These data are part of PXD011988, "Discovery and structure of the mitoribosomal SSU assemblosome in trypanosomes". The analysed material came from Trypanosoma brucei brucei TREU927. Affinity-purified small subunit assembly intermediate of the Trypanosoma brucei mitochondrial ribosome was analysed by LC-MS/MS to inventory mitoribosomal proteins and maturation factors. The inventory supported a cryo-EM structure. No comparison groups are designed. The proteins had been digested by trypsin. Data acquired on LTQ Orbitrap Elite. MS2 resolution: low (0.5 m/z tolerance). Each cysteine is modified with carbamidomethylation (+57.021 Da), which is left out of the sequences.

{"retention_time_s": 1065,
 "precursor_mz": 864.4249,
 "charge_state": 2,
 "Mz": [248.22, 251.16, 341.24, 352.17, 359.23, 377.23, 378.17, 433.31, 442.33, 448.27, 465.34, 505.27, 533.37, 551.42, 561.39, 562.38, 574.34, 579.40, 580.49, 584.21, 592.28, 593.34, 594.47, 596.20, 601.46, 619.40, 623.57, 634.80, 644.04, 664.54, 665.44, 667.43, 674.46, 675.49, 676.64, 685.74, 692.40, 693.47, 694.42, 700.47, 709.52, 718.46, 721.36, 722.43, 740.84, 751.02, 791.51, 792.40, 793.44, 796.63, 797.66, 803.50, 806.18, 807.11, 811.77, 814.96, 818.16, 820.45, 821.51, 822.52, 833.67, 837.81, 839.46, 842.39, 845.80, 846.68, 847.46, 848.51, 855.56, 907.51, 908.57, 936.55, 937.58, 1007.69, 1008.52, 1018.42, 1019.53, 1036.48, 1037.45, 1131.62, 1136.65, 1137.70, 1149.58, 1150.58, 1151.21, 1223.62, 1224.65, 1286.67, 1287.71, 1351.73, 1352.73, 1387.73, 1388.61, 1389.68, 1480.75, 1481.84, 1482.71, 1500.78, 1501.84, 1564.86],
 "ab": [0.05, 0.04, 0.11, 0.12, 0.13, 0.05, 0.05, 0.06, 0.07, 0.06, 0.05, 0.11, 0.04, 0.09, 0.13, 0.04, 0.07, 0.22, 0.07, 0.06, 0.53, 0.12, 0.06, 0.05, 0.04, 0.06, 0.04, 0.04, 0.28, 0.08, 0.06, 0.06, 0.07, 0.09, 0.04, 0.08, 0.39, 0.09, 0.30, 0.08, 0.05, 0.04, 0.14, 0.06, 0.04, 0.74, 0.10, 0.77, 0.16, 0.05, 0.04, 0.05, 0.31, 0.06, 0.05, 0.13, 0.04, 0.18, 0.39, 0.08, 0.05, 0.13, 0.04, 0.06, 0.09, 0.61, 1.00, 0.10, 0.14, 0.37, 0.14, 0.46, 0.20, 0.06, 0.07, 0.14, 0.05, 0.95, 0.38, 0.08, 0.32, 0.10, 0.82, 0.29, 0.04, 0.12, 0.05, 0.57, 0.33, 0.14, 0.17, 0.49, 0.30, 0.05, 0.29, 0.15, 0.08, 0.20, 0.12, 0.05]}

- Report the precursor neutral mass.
  First m/z − 1.00728, then × 2: 1726.835 Da.

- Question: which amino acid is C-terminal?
  Lysine, i.e. K.

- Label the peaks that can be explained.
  {"248.22": "y2+", "377.23": "y3+", "448.27": "y4+", "505.27": "y5+", "592.28": "y6+", "721.36": "y7+", "792.40": "y8+", "907.51": "y9+", "1036.48": "y10+", "1149.58": "y11+", "1286.67": "y12+", "644.04": "y12++", "1387.73": "y13+", "694.42": "y13++", "1500.78": "y14+", "751.02": "y14++", "814.96": "y15++", "341.24": "b3+", "442.33": "b4+", "579.40": "b5+", "692.40": "b6+", "821.51": "b7+", "936.55": "b8+", "1007.69": "b9+", "1136.65": "b10+", "1223.62": "b11+", "1351.73": "b13+", "1480.75": "b14+", "791.51": "b15++", "359.23": "y3-H2O+", "574.34": "y6-H2O+", "1018.42": "y10-H2O+", "1131.62": "y11-H2O+", "561.39": "b5-H2O+", "674.46": "b6-H2O+", "675.49": "b6-NH3+", "803.50": "b7-H2O+", "1564.86": "b15-NH3+", "551.42": "a5+", "664.54": "a6+", "855.56": "precursor-H2O++", "580.49": "b5+ M+1", "593.34": "y6+ M+1", "676.64": "b6-NH3+ M+1", "693.47": "b6+ M+1", "722.43": "y7+ M+1", "793.44": "y8+ M+1", "822.52": "b7+ M+1", "908.57": "y9+ M+1", "937.58": "b8+ M+1", "1037.45": "y10+ M+1", "1137.70": "b10+ M+1", "1150.58": "y11+ M+1", "1224.65": "b11+ M+1", "1287.71": "y12+ M+1", "1388.61": "y13+ M+1", "1481.84": "b14+ M+1", "1501.84": "y14+ M+1"}

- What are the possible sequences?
  * VQITHLEDAESGAETK (99%)

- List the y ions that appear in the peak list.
  y2, y3, y4, y5, y6, y7, y8, y9, y10, y11, y12, y13, y14 and y15.

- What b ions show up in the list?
  b3, b4, b5, b6, b7, b8, b9, b10, b11, b13, b14 and b15.

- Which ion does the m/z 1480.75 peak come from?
  m/z 1480.75 = b14+; the first 14 residues (VQITHLEDAESGAE), charge 1+.

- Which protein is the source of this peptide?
  Uncharacterized protein (Tb07.27M11.140, Q57WU2), residues 116 to 131.